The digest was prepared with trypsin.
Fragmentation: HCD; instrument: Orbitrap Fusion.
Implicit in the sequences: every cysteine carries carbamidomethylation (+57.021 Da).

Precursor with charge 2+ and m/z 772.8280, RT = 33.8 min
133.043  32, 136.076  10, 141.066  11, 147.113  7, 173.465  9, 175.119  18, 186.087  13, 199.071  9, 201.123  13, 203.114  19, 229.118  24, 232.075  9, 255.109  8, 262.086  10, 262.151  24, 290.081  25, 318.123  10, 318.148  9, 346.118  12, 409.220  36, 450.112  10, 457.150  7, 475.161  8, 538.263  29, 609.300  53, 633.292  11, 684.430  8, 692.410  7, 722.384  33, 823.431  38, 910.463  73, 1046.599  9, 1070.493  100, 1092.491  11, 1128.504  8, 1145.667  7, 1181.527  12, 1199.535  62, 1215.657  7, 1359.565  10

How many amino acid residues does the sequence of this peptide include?
Peptide length = 14 residues.

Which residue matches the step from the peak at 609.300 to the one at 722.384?
The gap is 113.084, which matches leucine or isoleucine (L/I), residue mass 113.084.

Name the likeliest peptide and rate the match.
GGACECSTLAEFSR, almost certain

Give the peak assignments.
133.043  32 imm C(cam), 136.076  10 unknown, 141.066  11 unknown, 147.113  7 unknown, 173.465  9 unknown, 175.119  18 y1, 186.087  13 b3, 199.071  9 unknown, 201.123  13 unknown, 203.114  19 unknown, 229.118  24 unknown, 232.075  9 int AC, 255.109  8 unknown, 262.086  10 int CE-CO, 262.151  24 y2, 290.081  25 int CE, 318.123  10 a4, 318.148  9 unknown, 346.118  12 b4, 409.220  36 y3, 450.112  10 int CEC, 457.150  7 b5-H2O, 475.161  8 b5, 538.263  29 y4, 609.300  53 y5, 633.292  11 unknown, 684.430  8 unknown, 692.410  7 unknown, 722.384  33 y6, 823.431  38 y7, 910.463  73 y8, 1046.599  9 unknown, 1070.493  100 y9, 1092.491  11 unknown, 1128.504  8 unknown, 1145.667  7 unknown, 1181.527  12 y10-H2O, 1199.535  62 y10, 1215.657  7 unknown, 1359.565  10 y11

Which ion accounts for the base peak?
The peak at m/z 1070.493 is y9: the last 9 residues (CSTLAEFSR), charge 1+.

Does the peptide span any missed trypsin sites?
Zero missed sites.

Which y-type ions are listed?
y1, y2, y3, y4, y5, y6, y7, y8, y9, y10 and y11.